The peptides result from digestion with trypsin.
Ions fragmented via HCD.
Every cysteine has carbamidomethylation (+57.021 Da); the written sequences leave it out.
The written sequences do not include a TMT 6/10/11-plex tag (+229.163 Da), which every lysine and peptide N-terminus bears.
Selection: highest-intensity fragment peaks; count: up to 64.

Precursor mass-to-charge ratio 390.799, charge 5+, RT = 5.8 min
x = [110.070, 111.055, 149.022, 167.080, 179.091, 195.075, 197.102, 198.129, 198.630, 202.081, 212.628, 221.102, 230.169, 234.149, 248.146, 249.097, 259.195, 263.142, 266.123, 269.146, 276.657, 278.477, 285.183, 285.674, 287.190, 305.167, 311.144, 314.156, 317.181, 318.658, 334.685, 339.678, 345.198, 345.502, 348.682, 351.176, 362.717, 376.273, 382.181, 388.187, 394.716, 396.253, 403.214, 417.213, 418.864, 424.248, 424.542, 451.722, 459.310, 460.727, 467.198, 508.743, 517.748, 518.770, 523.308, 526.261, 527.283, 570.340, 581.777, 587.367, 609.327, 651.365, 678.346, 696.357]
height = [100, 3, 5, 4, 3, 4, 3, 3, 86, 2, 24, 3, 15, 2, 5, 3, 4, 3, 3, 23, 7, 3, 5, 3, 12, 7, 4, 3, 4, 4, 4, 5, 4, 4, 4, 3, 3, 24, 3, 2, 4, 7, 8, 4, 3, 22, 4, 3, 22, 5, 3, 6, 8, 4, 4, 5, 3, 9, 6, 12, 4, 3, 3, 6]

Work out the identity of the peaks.
110.070 imm H; 376.273 y1; 212.628 b2(2+); 424.248 b2; 459.310 y2-CH4SO; 230.169 cleaved tag; 587.367 y3-CH4SO; 287.190 b1; 517.748 b9(2+); 396.253 a2; 276.657 b4(2+); 305.167 b5(2+); 696.357 b6; 581.777 b10(2+); 508.743 b9-H2O(2+); 248.146 b3(2+); 339.678 b6-H2O(2+); 460.727 b8(2+); 417.213 b7(2+); 523.308 y2; 348.682 b6(2+); 345.502 b9(3+); 259.195 a1; 394.716 y4(2+); 609.327 b5; 451.722 b8-H2O(2+); 467.198 internal HSNQ; 362.717 y4-CH4SO(2+); 651.365 y3; 678.346 b6-H2O; 278.477 b7(3+); 266.123 internal QH; 388.187 b10(3+); 202.081 internal SN

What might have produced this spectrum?
GHAGGSHSNQHQM(ox)K
Confidence in the match: firm, 99%